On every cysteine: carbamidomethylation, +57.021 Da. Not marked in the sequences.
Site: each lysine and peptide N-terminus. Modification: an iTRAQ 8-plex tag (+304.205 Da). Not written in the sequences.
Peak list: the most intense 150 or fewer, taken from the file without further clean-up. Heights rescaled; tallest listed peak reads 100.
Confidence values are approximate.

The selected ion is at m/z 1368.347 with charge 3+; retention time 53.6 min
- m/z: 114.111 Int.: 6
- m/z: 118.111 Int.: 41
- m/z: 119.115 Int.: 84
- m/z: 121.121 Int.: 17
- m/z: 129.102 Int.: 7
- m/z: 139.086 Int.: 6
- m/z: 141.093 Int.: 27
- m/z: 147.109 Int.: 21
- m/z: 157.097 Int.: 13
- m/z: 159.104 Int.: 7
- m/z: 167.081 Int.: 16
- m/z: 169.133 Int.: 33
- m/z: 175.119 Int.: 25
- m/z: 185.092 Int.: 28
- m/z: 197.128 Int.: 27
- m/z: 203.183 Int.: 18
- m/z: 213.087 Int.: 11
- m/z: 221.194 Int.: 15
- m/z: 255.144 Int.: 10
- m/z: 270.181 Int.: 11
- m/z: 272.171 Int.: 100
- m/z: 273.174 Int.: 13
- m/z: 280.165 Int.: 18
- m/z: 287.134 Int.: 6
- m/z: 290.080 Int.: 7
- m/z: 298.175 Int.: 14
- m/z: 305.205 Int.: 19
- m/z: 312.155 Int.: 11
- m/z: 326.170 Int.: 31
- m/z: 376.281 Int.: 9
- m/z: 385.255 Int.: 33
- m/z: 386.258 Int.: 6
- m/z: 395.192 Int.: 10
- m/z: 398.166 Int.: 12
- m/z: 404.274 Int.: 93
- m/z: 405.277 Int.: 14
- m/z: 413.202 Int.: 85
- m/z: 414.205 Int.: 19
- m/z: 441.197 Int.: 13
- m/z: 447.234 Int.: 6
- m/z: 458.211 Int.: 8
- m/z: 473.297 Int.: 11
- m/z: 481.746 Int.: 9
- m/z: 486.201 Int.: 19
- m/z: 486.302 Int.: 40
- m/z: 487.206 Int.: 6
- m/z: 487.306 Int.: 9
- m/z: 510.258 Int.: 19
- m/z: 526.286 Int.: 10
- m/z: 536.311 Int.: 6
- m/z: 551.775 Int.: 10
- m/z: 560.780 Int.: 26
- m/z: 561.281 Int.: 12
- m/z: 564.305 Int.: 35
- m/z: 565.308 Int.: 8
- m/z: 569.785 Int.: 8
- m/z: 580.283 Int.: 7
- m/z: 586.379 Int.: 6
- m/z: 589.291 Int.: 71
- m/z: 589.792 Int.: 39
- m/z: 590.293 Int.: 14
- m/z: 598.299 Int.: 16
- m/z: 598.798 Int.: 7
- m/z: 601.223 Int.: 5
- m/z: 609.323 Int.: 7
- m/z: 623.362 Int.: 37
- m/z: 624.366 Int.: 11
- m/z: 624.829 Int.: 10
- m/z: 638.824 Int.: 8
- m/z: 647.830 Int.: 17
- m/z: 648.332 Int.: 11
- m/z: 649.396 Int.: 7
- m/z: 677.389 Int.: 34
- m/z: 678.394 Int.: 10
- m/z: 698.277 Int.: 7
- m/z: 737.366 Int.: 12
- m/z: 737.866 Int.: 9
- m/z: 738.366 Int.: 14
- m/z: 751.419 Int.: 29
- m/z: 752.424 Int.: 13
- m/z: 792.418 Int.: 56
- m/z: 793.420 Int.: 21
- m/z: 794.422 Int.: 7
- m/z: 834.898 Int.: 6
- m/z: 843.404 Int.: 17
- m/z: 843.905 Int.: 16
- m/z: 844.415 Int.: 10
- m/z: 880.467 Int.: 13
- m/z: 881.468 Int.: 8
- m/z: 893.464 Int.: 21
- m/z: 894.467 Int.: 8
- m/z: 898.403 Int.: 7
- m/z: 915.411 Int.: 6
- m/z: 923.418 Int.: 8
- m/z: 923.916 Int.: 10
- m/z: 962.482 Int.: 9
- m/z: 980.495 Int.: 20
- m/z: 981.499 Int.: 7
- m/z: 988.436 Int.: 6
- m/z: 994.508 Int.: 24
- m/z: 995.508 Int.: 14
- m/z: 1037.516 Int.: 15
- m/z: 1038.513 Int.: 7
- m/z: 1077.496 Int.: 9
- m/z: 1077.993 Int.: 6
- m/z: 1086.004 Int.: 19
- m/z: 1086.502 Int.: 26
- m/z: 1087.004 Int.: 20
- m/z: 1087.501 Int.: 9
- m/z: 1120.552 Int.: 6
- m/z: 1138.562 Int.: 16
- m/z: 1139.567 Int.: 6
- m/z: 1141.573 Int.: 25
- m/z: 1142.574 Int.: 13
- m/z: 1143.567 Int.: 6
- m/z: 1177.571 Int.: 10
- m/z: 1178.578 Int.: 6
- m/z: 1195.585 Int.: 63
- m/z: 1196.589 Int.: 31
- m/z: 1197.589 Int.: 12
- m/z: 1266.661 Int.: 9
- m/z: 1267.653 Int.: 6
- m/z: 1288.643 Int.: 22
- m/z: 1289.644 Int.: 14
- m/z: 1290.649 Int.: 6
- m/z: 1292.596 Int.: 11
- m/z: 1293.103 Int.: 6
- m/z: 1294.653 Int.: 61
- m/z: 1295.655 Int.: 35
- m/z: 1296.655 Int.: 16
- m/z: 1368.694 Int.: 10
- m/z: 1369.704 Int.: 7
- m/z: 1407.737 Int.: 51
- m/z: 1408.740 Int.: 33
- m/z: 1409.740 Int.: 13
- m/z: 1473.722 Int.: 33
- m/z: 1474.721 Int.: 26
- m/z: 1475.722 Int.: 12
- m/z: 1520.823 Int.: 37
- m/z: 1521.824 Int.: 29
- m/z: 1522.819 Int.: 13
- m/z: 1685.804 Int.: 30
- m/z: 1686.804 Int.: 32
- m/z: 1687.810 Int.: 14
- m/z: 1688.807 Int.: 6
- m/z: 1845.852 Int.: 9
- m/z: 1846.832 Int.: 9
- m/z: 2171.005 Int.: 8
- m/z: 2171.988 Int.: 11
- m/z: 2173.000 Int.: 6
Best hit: VCIDTSGTGVLLPSIDPVECPDGQFFNEQHTLPR, very high
Modified residues: only the fixed ones
Chemical formula: C172[13C]7H280N47[15N]O58S2
Theoretical neutral mass: 4102.0083 Da
Explained intensity: 81%
Cleavages seen: 26 of 33
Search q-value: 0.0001
Protein match: Peritrophin-44-like protein (C7M84_008577, A0A3R7P1R8)
Organism: Penaeus vannamei
Measured neutral mass: 4102.019 Da
Specificity: one end was not made by the enzyme
Annotation:
* 175.119 = y1+
* 272.171 = y2+
* 385.255 = y3+
* 486.302 = y4+
* 623.362 = y5+
* 751.419 = y6+
* 880.467 = y7+
* 994.508 = y8+
* 1141.573 = y9+
* 1288.643 = y10+
* 1473.722 = y12+
* 737.366 = y12++
* 1685.804 = y14+
* 843.404 = y14++
* 1845.852 = y15+
* 923.418 = y15++
* 2171.005 = y18+
* 1086.004 = y18++
* 404.274 = b1+
* 564.305 = b2+
* 677.389 = b3+
* 792.418 = b4+
* 893.464 = b5+
* 980.495 = b6+
* 1037.516 = b7+
* 1138.562 = b8+
* 1195.585 = b9+
* 1294.653 = b10+
* 1407.737 = b11+
* 1520.823 = b12+
* 255.144 = y2-NH3+
* 834.898 = y14-NH3++
* 1077.496 = y18-NH3++
* 962.482 = b6-H2O+
* 1120.552 = b8-H2O+
* 1177.571 = b9-H2O+
* 376.281 = a1+
* 536.311 = a2+
* 649.396 = a3+
* 1266.661 = a10+
* 129.102 = int GV-CO
* 157.097 = int GV
* 167.081 = int PS-H2O
* 169.133 = int PV-CO
* 185.092 = int PS
* 197.128 = int PV
* 213.087 = int DP
* 270.181 = int GVL
* 280.165 = int LPS-H2O
* 290.080 = int EC
* 298.175 = int LPS
* 312.155 = int DPV
* 326.170 = int IDP
* 398.166 = int PDGQ
* 413.202 = int PSID
* 441.197 = int DPVE
* 486.201 = int PVEC
* 510.258 = int PSIDP
* 609.323 = int PSIDPV
* 698.277 = int PVECPD
* 114.111 = reporter ion
* 118.111 = reporter ion
* 119.115 = reporter ion
* 121.121 = reporter ion
* 273.174 = y2+ isotope
* 386.258 = y3+ isotope
* 405.277 = b1+ isotope
* 414.205 = int PSID isotope
* 487.206 = int PVEC isotope
* 487.306 = y4+ isotope
* 565.308 = b2+ isotope
* 624.366 = y5+ isotope
* 678.394 = b3+ isotope
* 737.866 = y12++ isotope
* 738.366 = y12++ 2nd isotope
* 752.424 = y6+ isotope
* 793.420 = b4+ isotope
* 794.422 = b4+ 2nd isotope
* 843.905 = y14++ isotope
* 881.468 = y7+ isotope
* 894.467 = b5+ isotope
* 923.916 = y15++ isotope
* 981.499 = b6+ isotope
* 995.508 = y8+ isotope
* 1038.513 = b7+ isotope
* 1077.993 = y18-NH3++ isotope
* 1086.502 = y18++ isotope
* 1087.004 = y18++ 2nd isotope
* 1087.501 = y18++ 3rd isotope
* 1139.567 = b8+ isotope
* 1142.574 = y9+ isotope
* 1178.578 = b9-H2O+ isotope
* 1196.589 = b9+ isotope
* 1197.589 = b9+ 2nd isotope
* 1267.653 = a10+ isotope
* 1289.644 = y10+ isotope
* 1290.649 = y10+ 2nd isotope
* 1295.655 = b10+ isotope
* 1296.655 = b10+ 2nd isotope
* 1408.740 = b11+ isotope
* 1409.740 = b11+ 2nd isotope
* 1474.721 = y12+ isotope
* 1475.722 = y12+ 2nd isotope
* 1521.824 = b12+ isotope
* 1522.819 = b12+ 2nd isotope
* 1686.804 = y14+ isotope
* 1687.810 = y14+ 2nd isotope
* 1688.807 = y14+ 3rd isotope

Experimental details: The sample was sourced from Penaeus vannamei. Recorded for this sample: material: hepatopancreas; treatment: white spot syndrome virus infection; time: 12 h post infection. Peptides were generated by digestion with trypsin. Run on Q Exactive HF.